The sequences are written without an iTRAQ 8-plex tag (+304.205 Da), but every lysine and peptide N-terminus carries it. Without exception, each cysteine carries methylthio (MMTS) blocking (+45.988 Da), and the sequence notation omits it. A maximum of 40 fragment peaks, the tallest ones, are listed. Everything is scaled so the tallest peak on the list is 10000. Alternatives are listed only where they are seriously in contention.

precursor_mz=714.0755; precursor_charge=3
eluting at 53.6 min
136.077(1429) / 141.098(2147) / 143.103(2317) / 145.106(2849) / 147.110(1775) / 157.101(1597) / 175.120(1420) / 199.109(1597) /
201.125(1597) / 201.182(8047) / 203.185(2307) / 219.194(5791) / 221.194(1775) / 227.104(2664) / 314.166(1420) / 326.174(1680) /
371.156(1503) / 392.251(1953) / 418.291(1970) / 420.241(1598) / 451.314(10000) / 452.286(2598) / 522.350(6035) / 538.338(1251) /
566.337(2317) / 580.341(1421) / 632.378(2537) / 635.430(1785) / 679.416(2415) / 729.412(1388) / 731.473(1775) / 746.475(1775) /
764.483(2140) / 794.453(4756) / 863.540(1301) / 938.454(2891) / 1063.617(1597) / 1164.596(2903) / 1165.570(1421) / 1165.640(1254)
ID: FQVDPSGEIVELAK (0.99)
Monoisotopic mass: 2139.2037 Da; Mass error: +0.5 ppm; Intensity explained: 34%; Backbone bonds with an ion: 9 of 13; Neutral mass: 2139.205 Da; Order taken from the database: D4-E8
Matched peaks: y1+ (451.314), y2+ (522.350), y3+ (635.430), y4+ (764.483), y5+ (863.540), b1+ (452.286), b2+ (580.341), b3+ (679.416), b8+ (1164.596), y4-H2O+ (746.475), internal PSGE (371.156)

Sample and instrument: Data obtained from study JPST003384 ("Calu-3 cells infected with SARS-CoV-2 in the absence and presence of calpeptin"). The origin of the sample is Homo sapiens. Recorded for this sample: strain: Calu-3; material: cells. The protease here was trypsin. Spectra from TripleTOF 5600.